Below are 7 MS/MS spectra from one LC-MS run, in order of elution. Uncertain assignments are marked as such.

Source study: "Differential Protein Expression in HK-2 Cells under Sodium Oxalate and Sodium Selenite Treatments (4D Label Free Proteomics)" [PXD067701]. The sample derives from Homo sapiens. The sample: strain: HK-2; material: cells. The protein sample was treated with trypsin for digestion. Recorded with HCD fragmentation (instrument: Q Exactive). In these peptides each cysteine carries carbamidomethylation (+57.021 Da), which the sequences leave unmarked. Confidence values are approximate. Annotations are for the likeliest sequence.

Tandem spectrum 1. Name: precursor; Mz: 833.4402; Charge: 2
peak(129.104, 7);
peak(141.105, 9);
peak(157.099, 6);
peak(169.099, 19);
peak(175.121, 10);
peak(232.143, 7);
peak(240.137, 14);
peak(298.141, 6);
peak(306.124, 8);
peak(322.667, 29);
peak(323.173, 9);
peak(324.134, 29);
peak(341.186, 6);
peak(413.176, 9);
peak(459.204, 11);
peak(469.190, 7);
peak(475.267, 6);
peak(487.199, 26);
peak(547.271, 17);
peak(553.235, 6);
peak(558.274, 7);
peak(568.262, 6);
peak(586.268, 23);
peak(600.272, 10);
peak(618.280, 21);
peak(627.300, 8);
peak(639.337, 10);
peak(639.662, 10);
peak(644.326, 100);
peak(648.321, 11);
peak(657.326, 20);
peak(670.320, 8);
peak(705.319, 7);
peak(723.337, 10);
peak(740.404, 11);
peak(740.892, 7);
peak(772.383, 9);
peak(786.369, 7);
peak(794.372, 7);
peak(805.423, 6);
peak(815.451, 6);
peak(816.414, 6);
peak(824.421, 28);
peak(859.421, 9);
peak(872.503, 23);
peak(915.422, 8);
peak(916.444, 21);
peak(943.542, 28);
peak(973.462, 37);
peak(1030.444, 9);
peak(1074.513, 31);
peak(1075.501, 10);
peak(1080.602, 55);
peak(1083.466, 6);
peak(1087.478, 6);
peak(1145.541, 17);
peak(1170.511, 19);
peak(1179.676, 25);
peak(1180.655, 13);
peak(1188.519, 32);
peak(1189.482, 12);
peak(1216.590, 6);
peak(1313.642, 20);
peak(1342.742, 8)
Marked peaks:
175.121 y1 +R
475.267 y4 +ATQ
872.503 y8
943.542 y9 +A
1080.602 y10 +H
1179.676 y11 +V
1342.742 y12 +Y
740.404 y13++ +H
324.134 b3 +EGH
487.199 b4 +Y
586.268 b5 +V
723.337 b6 +H
794.372 b7 +A
306.124 b3-H2O
469.190 b4-H2O
568.262 b5-H2O
705.319 b6-H2O
459.204 a4
558.274 a5
824.421 prec-H2O++
Hits:
1. EGHYVHAGNIIATQR [very high, 99%]
Monoisotopic mass: 1664.8383 Da
Organism: Homo sapiens

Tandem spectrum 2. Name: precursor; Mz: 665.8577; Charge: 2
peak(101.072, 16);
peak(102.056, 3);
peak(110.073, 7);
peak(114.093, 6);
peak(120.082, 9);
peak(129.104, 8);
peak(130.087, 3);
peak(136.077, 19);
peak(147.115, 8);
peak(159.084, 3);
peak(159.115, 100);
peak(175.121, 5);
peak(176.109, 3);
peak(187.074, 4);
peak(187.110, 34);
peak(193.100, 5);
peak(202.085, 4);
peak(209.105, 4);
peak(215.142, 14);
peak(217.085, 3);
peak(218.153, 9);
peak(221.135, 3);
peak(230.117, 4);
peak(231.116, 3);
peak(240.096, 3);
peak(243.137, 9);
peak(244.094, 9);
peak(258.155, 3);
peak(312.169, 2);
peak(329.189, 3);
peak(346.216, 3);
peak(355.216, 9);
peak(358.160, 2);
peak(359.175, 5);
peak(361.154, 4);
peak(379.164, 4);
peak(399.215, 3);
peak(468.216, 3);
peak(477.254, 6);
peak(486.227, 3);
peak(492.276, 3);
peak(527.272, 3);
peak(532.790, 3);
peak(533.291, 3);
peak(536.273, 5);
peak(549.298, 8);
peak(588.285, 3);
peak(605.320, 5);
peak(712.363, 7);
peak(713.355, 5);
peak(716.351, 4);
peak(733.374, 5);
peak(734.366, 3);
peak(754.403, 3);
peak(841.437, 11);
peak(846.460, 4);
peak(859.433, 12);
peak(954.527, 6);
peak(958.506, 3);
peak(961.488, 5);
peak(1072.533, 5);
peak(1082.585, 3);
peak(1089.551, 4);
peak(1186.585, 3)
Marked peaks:
175.121 y1 +R
399.215 y3 +SH
527.272 y4 +Q
754.403 y6 +NL
841.437 y7 +S
954.527 y8 +L
1082.585 y9 +Q
312.169 y5-NH3++
532.790 y9-H2O++
231.116 b2-H2O
359.175 b3-H2O
221.135 a2
101.072 immonium Q
110.073 immonium H
120.082 immonium F
533.291 y9-H2O++ isotope
Hits:
1. FTQLSNLQSHR [high, 90%]
Monoisotopic mass: 1329.6789 Da
Organism: Homo sapiens

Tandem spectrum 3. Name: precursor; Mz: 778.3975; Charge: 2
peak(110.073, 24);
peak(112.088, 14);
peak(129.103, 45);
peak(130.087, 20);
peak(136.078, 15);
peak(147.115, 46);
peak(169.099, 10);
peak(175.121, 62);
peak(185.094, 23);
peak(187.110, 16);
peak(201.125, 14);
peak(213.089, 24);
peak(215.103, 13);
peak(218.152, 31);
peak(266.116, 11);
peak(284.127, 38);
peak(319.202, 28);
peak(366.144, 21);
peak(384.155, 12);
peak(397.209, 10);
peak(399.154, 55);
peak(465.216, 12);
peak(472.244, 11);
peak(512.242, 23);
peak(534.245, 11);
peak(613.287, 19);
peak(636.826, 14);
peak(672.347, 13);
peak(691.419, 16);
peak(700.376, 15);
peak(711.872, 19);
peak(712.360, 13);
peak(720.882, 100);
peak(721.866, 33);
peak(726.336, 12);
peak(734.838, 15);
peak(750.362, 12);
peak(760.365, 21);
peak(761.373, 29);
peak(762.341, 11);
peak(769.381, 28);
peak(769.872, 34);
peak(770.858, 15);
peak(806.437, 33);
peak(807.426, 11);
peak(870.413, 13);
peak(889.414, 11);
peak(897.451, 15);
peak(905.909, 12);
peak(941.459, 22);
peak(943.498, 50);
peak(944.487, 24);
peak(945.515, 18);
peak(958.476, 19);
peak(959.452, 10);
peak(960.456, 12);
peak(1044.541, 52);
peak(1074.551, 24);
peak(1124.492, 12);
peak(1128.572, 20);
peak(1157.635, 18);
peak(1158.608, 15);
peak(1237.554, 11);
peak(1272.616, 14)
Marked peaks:
147.115 y1 +K
218.152 y2 +A
319.202 y3 +T
691.419 y7
806.437 y8 +D
943.498 y9 +H
472.244 y9++
1044.541 y10 +T
1157.635 y11 +L
636.826 y12++ +D
672.347 y13++ +A
720.882 y14++ +P
213.089 b2 +DP
284.127 b3 +A
399.154 b4 +D
512.242 b5 +L
613.287 b6 +T
750.362 b7 +H
534.245 b10++ +DTT
1124.492 b11 +G
1237.554 b12 +L
129.103 y1-H2O
130.087 y1-NH3
201.125 y2-NH3
711.872 y14-H2O++
712.360 y14-NH3++
266.116 b3-H2O
185.094 a2
769.381 prec-H2O++
769.872 prec-NH3++
169.099 PA internal
110.073 immonium H
Hits:
1. DPADLTHDTTGLTAK [very high, 99%]
Monoisotopic mass: 1554.7526 Da
Organism: Homo sapiens

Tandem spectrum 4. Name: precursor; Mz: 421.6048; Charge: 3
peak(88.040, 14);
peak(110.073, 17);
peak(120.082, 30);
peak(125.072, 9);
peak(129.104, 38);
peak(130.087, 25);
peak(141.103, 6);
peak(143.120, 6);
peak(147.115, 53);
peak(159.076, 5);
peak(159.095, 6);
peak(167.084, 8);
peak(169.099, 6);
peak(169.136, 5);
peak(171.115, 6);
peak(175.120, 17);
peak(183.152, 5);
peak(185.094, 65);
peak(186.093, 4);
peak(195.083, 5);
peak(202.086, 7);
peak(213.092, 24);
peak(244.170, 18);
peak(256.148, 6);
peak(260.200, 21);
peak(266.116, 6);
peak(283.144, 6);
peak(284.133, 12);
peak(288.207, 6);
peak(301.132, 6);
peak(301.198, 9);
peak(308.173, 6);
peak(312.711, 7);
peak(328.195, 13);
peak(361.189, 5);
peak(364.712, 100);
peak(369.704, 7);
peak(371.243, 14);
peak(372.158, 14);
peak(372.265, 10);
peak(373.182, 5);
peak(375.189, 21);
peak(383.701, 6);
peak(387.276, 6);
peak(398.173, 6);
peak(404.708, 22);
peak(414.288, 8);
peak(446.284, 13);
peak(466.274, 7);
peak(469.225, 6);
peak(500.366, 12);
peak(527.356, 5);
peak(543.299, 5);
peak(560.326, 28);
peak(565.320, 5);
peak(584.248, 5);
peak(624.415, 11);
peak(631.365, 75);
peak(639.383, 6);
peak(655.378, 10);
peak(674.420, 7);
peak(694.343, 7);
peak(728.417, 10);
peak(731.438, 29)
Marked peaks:
147.115 y1 +K
244.170 y2 +P
527.356 y5 +LIG
624.415 y6 +P
312.711 y6++
202.086 b2 +SN
639.383 b6
129.104 y1-H2O
130.087 y1-NH3
Hits:
1. SNLKPVPLIGPK [moderate, 65%]

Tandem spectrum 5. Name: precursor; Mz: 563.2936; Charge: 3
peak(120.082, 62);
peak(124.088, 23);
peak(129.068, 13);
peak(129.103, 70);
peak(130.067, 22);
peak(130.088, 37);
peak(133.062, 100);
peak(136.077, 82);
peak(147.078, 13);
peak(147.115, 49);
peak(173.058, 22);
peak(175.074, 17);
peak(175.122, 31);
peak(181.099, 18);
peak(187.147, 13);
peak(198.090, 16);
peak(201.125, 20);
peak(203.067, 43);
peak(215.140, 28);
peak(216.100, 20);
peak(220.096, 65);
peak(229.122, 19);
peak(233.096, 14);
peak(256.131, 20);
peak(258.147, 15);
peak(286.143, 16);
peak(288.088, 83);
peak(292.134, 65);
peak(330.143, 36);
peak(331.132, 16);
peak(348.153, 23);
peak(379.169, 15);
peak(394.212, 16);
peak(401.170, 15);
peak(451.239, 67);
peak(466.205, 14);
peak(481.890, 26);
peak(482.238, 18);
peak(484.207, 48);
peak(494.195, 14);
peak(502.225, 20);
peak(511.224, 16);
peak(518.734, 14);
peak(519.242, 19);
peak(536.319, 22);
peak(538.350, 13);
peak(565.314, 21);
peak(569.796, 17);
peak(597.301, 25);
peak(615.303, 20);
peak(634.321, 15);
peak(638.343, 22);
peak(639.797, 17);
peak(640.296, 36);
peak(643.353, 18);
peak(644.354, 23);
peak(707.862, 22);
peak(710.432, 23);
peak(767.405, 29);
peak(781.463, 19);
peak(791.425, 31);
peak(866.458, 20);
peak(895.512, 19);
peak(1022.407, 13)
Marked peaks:
175.122 y1 +R
538.350 y4 +HLI
710.432 y6 +AT
781.463 y7 +A
895.512 y8 +N
569.796 y10++ +DQ
634.321 y11++ +E
707.862 y12++ +F
175.074 b2 +SS
256.131 b3-H2O
147.078 a2
120.082 immonium F
Hits:
1. SSVFEDQNAATHLIR [very high, 98%]
Monoisotopic mass: 1686.8325 Da
Organism: Homo sapiens

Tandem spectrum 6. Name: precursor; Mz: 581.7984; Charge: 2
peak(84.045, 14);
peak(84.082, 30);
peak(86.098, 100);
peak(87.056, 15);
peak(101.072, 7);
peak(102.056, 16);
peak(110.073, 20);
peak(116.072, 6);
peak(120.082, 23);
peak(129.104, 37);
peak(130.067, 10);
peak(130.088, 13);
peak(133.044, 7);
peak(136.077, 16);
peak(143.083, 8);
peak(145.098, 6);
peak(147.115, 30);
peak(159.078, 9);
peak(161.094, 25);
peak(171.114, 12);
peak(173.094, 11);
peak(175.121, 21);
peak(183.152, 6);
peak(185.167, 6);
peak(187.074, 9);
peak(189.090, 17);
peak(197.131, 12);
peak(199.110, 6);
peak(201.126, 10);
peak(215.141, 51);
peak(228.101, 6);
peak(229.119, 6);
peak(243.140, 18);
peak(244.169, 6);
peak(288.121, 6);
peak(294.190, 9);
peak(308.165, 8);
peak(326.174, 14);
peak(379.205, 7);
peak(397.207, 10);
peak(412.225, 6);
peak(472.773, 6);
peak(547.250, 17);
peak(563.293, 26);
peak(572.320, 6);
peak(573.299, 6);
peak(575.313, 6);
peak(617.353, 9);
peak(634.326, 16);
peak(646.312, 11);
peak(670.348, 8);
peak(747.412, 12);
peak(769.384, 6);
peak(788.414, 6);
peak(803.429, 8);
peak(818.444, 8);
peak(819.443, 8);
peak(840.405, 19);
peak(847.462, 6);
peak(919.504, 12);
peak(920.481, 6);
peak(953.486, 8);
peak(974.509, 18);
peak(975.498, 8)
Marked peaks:
147.115 y1 +K
617.353 y5
803.429 y6 +W
974.509 y8 +GN
189.090 b2 +TS
129.104 y1-H2O
130.088 y1-NH3
228.101 b3-H2O
161.094 a2
84.045 immonium E-H2O
84.082 immonium K-NH3
86.098 immonium L/I
87.056 immonium N
102.056 immonium E
Hits:
1. TSGNWEELVK [moderate, 75%]

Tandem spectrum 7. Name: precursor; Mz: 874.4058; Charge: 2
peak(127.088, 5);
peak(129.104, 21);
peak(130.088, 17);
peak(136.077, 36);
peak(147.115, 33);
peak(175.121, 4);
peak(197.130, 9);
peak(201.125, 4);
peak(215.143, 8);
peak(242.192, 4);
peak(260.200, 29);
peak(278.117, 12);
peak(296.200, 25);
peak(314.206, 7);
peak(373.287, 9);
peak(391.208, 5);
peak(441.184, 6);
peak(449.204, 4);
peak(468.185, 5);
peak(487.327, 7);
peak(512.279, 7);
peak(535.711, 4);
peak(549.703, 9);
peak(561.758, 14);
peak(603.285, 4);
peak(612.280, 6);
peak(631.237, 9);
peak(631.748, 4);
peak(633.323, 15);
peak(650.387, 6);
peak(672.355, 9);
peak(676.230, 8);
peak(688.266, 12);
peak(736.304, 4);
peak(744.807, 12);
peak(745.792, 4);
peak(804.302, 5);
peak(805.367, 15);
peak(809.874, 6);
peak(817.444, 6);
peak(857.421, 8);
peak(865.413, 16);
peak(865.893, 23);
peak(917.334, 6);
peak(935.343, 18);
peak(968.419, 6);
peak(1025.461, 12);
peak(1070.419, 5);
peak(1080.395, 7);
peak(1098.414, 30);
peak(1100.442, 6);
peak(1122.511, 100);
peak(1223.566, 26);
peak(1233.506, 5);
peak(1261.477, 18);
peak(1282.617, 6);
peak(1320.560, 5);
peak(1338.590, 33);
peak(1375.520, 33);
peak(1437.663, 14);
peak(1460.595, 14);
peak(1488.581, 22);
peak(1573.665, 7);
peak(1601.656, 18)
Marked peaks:
147.115 y1 +K
260.200 y2 +L
373.287 y3 +L
487.327 y4 +N
650.387 y5 +Y
672.355 y10++
809.874 y12++ +CD
676.230 b5
804.302 b6 +Q
935.343 b7 +M
468.185 b7++
1098.414 b8 +Y
549.703 b8++
1261.477 b9 +Y
631.237 b9++
1375.520 b10 +N
688.266 b10++
1488.581 b11 +L
744.807 b11++
1601.656 b12 +L
129.104 y1-H2O
130.088 y1-NH3
917.334 b7-H2O
1080.395 b8-H2O
736.304 b11-NH3++
1070.419 a8
865.413 prec-H2O++
865.893 prec-NH3++
278.117 YN internal
441.184 YYN internal
136.077 immonium Y
Hits:
1. ECDRDQMYYNLLK [very high, 99%]
Monoisotopic mass: 1746.7705 Da
Organism: Homo sapiens